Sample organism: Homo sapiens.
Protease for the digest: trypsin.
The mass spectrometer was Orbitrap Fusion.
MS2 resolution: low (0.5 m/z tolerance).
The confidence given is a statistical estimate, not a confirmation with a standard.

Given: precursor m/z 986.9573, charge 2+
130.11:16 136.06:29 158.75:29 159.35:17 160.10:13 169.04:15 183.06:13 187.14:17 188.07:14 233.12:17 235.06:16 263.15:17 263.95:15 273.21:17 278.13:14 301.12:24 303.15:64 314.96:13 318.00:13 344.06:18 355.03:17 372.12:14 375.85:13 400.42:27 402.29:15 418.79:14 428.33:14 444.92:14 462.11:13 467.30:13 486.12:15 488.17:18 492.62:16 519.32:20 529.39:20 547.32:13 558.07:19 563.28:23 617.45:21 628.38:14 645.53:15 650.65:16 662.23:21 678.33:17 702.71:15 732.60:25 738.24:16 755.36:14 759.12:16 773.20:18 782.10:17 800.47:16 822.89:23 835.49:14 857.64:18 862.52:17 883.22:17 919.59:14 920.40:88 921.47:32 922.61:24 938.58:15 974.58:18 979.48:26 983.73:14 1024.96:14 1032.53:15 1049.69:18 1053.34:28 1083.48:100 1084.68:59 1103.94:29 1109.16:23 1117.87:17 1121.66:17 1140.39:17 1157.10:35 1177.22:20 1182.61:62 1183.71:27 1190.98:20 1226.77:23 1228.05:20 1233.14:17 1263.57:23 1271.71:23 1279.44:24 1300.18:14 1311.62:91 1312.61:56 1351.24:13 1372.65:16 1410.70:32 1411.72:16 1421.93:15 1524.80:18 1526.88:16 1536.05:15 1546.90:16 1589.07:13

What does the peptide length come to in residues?
It has 15 residues.

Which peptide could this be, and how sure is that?
  YVWNVEVYPEFEDQR - 0.99

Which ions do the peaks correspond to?
303.15 (y2 +QR), 547.32 (y4 +ED), 920.40 (y7 +PEF), 1083.48 (y8 +Y), 1182.61 (y9 +V), 1311.62 (y10 +E), 1410.70 (y11 +V), 1524.80 (y12 +N), 263.15 (b2 +YV), 563.28 (b4 +WN), 662.23 (b5 +V), 235.06 (a2), 921.47 (y7 iso1), 1084.68 (y8 iso1), 1183.71 (y9 iso1), 1312.61 (y10 iso1), 1411.72 (y11 iso1)

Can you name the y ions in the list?
y2, y4, y7, y8, y9, y10, y11 and y12.

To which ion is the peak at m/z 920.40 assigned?
The ion y7 gives the peak at m/z 920.40; it corresponds to the last 7 residues (PEFEDQR), charge 1+.

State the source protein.
WD repeat-containing protein 62 (WDR62, O43379), residues 406 to 420.

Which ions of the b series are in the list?
b2, b4 and b5.